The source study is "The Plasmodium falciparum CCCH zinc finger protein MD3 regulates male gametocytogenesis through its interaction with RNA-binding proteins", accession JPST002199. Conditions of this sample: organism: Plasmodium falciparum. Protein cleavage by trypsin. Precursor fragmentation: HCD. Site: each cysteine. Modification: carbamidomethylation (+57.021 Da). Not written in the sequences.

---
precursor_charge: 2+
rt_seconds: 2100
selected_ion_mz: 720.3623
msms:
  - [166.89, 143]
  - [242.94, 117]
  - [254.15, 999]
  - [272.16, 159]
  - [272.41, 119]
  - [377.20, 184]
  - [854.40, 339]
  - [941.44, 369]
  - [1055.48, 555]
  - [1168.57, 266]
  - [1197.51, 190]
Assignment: GTIINSGSWFTEK (90%)
Modifications: none
Calculated monoisotopic mass: 1438.7092 Da
Bonds covered: 5 of 12
Neutral mass: 1438.710 Da
Residues the ladder does not order: G1-I3, G7-F10, T11-K13
Peak labels: b3-H2O 254.15; y9 1055.48; y8 941.44; y7 854.40; y10 1168.57; y3 377.20; b3 272.16